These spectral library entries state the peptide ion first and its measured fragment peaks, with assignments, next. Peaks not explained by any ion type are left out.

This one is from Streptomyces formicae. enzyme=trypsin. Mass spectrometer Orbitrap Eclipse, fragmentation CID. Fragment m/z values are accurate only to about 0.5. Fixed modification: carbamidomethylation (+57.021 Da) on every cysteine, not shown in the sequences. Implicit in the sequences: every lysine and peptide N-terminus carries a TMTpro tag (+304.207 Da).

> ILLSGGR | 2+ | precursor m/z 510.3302
• (272.1,14) (y3-NH3)
• (359.2,11) (y4-NH3)
• (418.3,54) (b1)
• (489.3,28) (y5)
• (501.3,100) (parent-H2O++)
• (531.4,27) (b2)
• (602.4,55) (y6)
• (644.5,54) (b3)
• (731.5,22) (b4)
• (845.6,39) (b6)
Chance of being right: 0.99

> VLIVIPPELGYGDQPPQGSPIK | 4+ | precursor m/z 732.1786
• (331.2,21) (y3++)
• (421.8,10) (b5++)
• (451.2,12) (y1)
• (467.2,5) (y6++)
• (517.3,4) (b2)
• (564.3,48) (y2)
• (564.8,22) (y8++)
• (630.5,25) (b3)
• (631.6,7) (b3 M+1)
• (640.0,11) (b9++)
• (661.4,37) (y3)
• (662.3,12) (y3 M+1)
• (714.8,14) (y11++)
• (796.0,12) (y12++)
• (824.2,9) (y13++)
• (842.5,100) (b5)
• (843.5,45) (b5 M+1)
• (994.5,7) (y16++)
• (1043.0,34) (y17++)
Chance of being right: 0.99

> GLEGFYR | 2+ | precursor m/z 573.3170
• (321.2,13) (y2-NH3)
• (542.3,64) (y4)
• (564.5,100) (parent-H2O++)
• (604.3,48) (b3)
• (661.4,14) (b4)
• (808.5,44) (b5)
• (971.5,31) (b6)
Chance of being right: 0.98